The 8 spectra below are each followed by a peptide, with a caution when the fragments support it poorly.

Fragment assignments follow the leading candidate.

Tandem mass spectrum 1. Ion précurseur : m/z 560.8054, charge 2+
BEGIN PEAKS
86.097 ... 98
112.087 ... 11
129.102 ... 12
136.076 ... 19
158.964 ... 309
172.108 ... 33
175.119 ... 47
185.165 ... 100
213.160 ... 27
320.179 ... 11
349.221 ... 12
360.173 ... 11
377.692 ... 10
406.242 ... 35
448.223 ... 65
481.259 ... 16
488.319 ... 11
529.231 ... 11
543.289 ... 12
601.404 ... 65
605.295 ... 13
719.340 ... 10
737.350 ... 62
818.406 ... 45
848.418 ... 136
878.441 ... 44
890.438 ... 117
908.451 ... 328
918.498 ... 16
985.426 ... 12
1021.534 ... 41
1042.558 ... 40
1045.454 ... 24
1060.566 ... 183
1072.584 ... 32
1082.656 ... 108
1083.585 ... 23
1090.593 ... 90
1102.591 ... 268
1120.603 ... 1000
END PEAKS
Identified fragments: 175.12 is y1 +R | 488.32 is y4 +ISI | 601.40 is y5 +I | 377.69 is y6 2+ +D(ca) | 908.45 is y8 +PG | 1021.53 is y9 +L | 213.16 is b2 +VL | 737.35 is y6-NH3 | 890.44 is y8-H2O | 349.22 is b4-H2O | 185.17 is a2 | 1120.60 is precursor | 86.10 is immonium L/I | 112.09 is immonium R-NH3
Putative IDs: {"VLPGDIISIR with a calcium ion in place of two protons (+37.947 Da); the site is not settled": "probable, 90%"}

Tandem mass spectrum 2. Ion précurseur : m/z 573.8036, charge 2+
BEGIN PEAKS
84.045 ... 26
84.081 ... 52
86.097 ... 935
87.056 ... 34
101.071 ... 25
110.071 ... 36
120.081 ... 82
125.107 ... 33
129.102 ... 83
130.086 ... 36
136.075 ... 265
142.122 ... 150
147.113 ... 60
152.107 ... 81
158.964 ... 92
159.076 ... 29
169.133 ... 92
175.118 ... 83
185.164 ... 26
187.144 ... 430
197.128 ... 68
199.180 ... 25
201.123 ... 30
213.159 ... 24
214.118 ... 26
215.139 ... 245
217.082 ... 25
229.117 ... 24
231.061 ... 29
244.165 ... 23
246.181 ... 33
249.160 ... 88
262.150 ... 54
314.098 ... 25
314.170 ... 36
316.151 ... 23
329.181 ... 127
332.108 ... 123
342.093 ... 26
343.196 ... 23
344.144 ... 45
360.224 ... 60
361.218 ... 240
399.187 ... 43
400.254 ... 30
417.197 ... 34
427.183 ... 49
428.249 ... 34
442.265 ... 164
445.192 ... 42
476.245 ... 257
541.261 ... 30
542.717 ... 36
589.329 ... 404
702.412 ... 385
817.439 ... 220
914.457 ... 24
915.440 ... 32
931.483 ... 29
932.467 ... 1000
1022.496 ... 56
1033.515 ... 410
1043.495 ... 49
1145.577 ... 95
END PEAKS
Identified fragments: 175.12 is y1 +R | 262.15 is y2 +S | 361.22 is y3 +V | 476.25 is y4 +D | 589.33 is y5 +L | 702.41 is y6 +I | 817.44 is y7 +D | 932.47 is y8 +N(deam) | 1033.52 is y9 +T | 215.14 is b2 +LT | 445.19 is b4 +N(deam)D | 343.20 is y6-NH3 2+ | 914.46 is y8-H2O | 915.44 is y8-NH3 | 197.13 is b2-H2O | 427.18 is b4-H2O | 187.14 is a2 | 417.20 is a4 | 201.12 is internal DI-CO | 217.08 is internal TN(deam) | 229.12 is internal DI | 231.06 is internal N(deam)D | 314.10 is internal TN(deam)D-H2O | 332.11 is internal TN(deam)D | 344.14 is internal N(deam)DI | 86.10 is immonium L/I
Putative IDs: {"LTN(deam)DILDVSR": "secure, 99%"}
Chemical formula: C48H83N13O19

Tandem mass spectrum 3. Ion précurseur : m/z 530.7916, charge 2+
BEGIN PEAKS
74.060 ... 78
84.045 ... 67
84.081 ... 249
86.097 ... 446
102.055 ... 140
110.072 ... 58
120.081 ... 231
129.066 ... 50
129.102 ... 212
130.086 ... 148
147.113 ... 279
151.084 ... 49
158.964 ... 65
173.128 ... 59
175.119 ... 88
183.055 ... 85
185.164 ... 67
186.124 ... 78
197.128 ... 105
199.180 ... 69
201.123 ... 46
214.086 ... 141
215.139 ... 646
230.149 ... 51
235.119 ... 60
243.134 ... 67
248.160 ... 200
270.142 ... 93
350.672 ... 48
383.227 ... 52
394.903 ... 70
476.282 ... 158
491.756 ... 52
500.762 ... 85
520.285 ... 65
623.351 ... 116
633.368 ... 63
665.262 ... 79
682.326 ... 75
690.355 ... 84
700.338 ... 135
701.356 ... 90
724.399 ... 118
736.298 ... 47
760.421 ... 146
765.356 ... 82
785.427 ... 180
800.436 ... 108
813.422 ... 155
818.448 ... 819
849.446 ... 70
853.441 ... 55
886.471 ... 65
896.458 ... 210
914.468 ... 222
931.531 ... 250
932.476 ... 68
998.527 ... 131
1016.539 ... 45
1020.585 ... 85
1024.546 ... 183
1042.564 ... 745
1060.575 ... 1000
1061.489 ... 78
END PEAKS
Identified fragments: no ion series assigned
Putative IDs: unknown

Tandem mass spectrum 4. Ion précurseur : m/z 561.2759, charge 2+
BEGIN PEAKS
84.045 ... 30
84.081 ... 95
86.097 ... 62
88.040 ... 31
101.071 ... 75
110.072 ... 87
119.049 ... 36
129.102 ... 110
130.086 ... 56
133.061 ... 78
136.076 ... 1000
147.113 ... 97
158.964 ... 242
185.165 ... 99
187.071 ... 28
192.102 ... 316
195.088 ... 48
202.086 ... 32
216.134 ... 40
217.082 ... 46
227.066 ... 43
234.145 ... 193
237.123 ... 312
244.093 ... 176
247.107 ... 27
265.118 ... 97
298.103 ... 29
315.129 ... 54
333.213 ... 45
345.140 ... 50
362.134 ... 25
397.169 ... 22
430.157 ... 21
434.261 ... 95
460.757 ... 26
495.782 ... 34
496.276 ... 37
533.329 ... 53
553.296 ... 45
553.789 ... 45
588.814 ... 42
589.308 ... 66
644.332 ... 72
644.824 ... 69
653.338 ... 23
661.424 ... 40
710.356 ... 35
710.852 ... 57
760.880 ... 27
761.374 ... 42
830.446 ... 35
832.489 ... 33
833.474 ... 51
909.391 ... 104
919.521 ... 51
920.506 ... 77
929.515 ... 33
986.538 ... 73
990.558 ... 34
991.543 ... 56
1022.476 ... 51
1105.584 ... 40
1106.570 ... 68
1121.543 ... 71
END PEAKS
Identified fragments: 147.11 is y1 +K | 909.39 is y8 | 1022.48 is y9 +I | 129.10 is y1-H2O | 130.09 is y1-NH3 | 185.17 is a2 | 1121.54 is precursor | 84.08 is immonium K-NH3 | 86.10 is immonium L/I | 88.04 is immonium D
Putative IDs: {"VIDNTPTPDK plus a sodium ion in place of a proton (+21.982 Da), site not determined": "uncertain, 40%"}

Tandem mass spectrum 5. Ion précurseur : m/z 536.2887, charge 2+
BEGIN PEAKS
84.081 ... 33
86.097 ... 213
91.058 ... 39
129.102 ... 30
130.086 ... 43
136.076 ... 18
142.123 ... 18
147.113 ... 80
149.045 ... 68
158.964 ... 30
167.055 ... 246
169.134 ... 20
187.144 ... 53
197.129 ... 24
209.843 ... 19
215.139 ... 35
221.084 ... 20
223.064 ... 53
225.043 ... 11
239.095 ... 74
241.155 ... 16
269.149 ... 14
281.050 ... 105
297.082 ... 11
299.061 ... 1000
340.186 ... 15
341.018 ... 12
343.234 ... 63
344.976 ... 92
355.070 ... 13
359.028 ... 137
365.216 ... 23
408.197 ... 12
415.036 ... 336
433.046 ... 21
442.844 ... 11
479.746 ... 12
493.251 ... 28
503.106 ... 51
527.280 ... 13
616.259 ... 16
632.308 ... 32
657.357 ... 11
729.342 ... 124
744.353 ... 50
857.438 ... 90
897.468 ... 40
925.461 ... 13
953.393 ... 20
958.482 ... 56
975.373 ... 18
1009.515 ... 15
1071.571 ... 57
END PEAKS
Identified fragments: 147.11 is y1 +K | 343.23 is y3 +PV | 744.35 is y6 +TYD(na) | 857.44 is y7 +L | 958.48 is y8 +T | 479.75 is y8 2+ | 215.14 is b2 +LT | 729.34 is b6 | 925.46 is b8 +PV | 129.10 is y1-H2O | 130.09 is y1-NH3 | 197.13 is b2-H2O | 187.14 is a2 | 897.47 is a8 | 527.28 is precursor-H2O 2+ | 1071.57 is precursor | 84.08 is immonium K-NH3 | 86.10 is immonium L/I | 136.08 is immonium Y
Putative IDs: {"LTLTYDPVK + a sodium ion in place of a proton (+21.982 Da) (site open)": "probable, 90%"}

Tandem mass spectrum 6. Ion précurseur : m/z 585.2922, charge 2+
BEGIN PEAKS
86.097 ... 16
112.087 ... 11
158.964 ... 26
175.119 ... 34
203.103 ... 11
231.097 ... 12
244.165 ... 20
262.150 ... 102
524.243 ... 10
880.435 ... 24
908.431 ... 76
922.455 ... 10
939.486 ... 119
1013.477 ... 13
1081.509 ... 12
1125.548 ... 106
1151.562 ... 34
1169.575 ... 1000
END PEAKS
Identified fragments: no ion series assigned
Putative IDs: unassigned

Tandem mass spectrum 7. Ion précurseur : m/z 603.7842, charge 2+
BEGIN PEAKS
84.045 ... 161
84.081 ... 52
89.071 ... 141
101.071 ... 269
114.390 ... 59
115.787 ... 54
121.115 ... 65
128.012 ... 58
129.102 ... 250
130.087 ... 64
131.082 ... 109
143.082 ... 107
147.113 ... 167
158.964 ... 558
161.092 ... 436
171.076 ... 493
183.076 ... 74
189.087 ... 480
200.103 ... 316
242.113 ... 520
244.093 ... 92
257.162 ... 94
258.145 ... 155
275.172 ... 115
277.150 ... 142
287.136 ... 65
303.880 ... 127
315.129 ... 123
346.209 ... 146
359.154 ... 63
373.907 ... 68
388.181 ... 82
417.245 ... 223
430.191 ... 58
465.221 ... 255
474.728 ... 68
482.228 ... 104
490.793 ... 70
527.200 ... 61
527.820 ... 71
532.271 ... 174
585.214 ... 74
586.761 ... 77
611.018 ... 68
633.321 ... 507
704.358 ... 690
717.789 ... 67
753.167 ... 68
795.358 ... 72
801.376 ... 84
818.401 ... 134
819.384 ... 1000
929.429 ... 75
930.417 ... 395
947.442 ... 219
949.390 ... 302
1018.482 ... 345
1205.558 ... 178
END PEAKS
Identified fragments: 147.11 is y1 +K | 275.17 is y2 +Q | 346.21 is y3 +A | 417.25 is y4 +A | 532.27 is y5 +D | 633.32 is y6 +T | 704.36 is y7 +A | 819.38 is y8 +N(deam) | 947.44 is y9 +Q | 1018.48 is y10 +A | 189.09 is b2 +TS | 388.18 is b4 +AQ | 129.10 is y1-H2O | 130.09 is y1-NH3 | 257.16 is y2-H2O | 258.15 is y2-NH3 | 801.38 is y8-H2O | 929.43 is y9-H2O | 930.42 is y9-NH3 | 465.22 is y9-H2O 2+ | 171.08 is b2-H2O | 242.11 is b3-H2O | 161.09 is a2 | 143.08 is internal AA | 200.10 is internal AQ | 244.09 is internal QN(deam) | 287.14 is internal SAQ | 315.13 is internal AQN(deam) | 359.15 is internal ATDA | 84.05 is immonium Q-NH3 | 84.08 is immonium K-NH3 | 101.07 is immonium Q
Putative IDs: {"TSAQN(deam)ATDAAQK": "secure, 99%"}
Chemical formula: C47H79N15O22

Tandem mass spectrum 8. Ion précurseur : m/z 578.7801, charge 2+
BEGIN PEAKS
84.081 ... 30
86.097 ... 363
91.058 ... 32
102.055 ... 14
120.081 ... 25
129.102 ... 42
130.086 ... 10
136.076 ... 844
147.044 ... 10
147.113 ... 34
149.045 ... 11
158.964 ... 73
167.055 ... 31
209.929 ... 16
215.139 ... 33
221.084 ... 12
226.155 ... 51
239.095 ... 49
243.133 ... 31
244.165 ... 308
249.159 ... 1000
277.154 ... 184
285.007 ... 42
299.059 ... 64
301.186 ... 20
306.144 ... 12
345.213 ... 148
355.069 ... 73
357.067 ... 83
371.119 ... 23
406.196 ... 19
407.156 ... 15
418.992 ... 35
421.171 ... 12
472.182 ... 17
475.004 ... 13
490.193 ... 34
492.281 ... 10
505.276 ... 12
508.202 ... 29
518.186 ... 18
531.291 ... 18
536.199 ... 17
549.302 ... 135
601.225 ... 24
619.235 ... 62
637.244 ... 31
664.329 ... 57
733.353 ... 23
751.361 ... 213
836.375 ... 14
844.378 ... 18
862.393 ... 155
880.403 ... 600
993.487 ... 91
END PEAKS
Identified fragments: 147.11 is y1 +K | 244.17 is y2 +P | 345.21 is y3 +T | 492.28 is y4 +F | 549.30 is y5 +G | 664.33 is y6 +D | 751.36 is y7 +S | 880.40 is y8 +E | 993.49 is y9 +I | 277.15 is b2 +YI | 406.20 is b3 +E | 129.10 is y1-H2O | 130.09 is y1-NH3 | 226.16 is y2-H2O | 531.29 is y5-H2O | 733.35 is y7-H2O | 862.39 is y8-H2O | 249.16 is a2 | 215.14 is internal IE-CO | 243.13 is internal IE | 306.14 is internal GFT | 407.16 is internal SDGF | 421.17 is internal DGFT | 84.08 is immonium K-NH3 | 86.10 is immonium L/I | 102.06 is immonium E | 120.08 is immonium F | 136.08 is immonium Y
Putative IDs: {"YIESDGFTPK": "secure, 99%"}
Chemical formula: C53H77N11O18

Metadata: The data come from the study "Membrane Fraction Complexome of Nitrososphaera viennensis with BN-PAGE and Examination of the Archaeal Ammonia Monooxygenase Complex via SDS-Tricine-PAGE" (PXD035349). Organism of origin: Nitrososphaera viennensis EN76. Membrane fractions were isolated by ultracentrifugation, solubilised with DDM and separated by 3-12% BN-PAGE or 15% SDS-Tricine-PAGE. Gel bands were reduced, alkylated and digested with trypsin, chymotrypsin or GluC, then desalted on C18 StageTips. Analysis by nanoLC-MS/MS on a Q Exactive HF-X with HCD. Proteolysis was carried out with trypsin. The software merged each recognised isotope cluster into one peak at charge 1.